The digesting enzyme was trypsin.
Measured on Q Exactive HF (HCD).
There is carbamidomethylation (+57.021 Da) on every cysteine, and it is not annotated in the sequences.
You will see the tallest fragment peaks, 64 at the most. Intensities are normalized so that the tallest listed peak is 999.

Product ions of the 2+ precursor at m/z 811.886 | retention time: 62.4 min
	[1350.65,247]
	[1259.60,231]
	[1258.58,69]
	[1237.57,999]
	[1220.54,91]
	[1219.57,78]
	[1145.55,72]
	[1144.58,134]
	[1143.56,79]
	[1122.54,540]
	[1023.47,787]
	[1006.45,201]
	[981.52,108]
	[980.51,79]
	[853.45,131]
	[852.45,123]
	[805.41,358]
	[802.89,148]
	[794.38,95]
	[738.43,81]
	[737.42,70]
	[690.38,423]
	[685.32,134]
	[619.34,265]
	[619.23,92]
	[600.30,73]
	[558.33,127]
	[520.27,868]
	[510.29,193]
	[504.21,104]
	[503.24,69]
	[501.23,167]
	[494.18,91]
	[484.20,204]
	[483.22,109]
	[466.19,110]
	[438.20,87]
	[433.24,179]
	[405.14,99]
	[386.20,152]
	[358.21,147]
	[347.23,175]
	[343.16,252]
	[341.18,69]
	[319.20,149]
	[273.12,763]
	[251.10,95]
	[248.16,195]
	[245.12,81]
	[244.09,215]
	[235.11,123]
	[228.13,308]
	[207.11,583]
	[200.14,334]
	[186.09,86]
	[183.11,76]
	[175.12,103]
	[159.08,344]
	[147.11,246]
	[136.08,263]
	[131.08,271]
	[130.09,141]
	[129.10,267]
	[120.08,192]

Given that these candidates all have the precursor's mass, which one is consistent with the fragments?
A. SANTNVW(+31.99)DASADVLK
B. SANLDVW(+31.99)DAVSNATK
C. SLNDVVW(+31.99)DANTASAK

Which one? B, SANLDVW(+31.99)DAVSNATK. b and y ions matched in the spectrum: 4 for A, 17 for B and 1 for C.

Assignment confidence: strong
Fragment assignments:
ion	m/z
y1-H2O+	129.10
y1-NH3+	130.09
a2+	131.08
y1+	147.11
b2+	159.08
int AN	186.09
int NL-CO	200.14
int NL	228.13
a3+	245.12
y2+	248.16
b3+	273.12
y3+	319.20
int NLD	343.16
a4+	358.21
b4+	386.20
int W(+31.99)DA	405.14
y4+	433.24
b5-H2O+	483.22
b5-NH3+	484.20
b5+	501.23
y5-NH3+	503.24
int VW(+31.99)DA	504.21
y5+	520.27
b6+	600.30
y6+	619.34
y7+	690.38
precursor-H2O++	802.89
y8+	805.41
y9-NH3+	1006.45
y9+	1023.47
y10+	1122.54
y11-NH3+	1220.54
y11+	1237.57
y12+	1350.65